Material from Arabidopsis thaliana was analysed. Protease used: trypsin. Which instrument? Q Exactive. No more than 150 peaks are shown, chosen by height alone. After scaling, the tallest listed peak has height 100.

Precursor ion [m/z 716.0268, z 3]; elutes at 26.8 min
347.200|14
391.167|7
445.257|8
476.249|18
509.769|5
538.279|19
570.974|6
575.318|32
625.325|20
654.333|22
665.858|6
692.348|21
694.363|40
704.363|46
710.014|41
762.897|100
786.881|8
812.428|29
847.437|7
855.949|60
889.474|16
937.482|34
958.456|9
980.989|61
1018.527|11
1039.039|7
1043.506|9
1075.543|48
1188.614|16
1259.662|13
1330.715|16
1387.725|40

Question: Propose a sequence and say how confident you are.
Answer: ANSYSVHGAALGEK[Carbamidomethyl]EVEATR (confidence 90%)

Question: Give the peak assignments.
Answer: y(3) at 347.200; y(4) at 476.249; y(8)++ at 509.769; y(9)++ at 538.279; y(5) at 575.318; y(17)+++ at 625.325; y(18)+++ at 654.333; y(12)++ at 665.858; y(19)+++ at 692.348; y(13)++ at 694.363; y(6) at 704.363; precursor-H2O+++ at 710.014; y(14)++ at 762.897; y(15)++ at 812.428; y(16)-NH3++ at 847.437; y(16)++ at 855.949; y(7) at 889.474; y(17)++ at 937.482; b(10) at 958.456; y(18)++ at 980.989; y(8) at 1018.527; y(9) at 1075.543; y(10) at 1188.614; y(11) at 1259.662; y(12) at 1330.715; y(13) at 1387.725